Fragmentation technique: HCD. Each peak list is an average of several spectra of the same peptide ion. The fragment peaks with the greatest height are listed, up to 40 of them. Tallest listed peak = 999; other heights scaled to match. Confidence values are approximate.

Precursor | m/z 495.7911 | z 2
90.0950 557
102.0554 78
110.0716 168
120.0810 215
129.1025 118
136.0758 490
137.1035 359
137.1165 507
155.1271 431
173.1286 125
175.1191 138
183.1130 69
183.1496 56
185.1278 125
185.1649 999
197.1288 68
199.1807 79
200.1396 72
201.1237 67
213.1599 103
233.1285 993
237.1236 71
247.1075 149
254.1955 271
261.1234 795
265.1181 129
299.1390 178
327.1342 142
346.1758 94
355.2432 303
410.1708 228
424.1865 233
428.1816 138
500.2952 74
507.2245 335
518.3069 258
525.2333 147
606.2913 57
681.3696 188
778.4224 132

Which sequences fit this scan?
LVPYYTVK(+8)
Estimated confidence: confident
Also possible: none found

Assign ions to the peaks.
y1 155.13 | y2 254.20 | y3 355.24 | y4 518.31 | y5 681.37 | y6 778.42 | b2 213.16 | y1-H2O 137.12 | y4-H2O 500.30 | a2 185.16 | YYT-H2O internal 410.17 | PYY internal 424.19 | YYT internal 428.18 | PYYT internal 525.23 | Imm-Y 136.08

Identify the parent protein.
6-phosphogluconate dehydrogenase, decarboxylating (gnd, P00350), residues 51 to 58.

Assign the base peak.
That's a2 at m/z 185.1649, in other words the first 2 residues (LV), charge 1+, minus CO.

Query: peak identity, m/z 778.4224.
For m/z 778.4224, the assignment is y6: the last 6 residues (PYYTVK), charge 1+.

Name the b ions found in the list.
b2.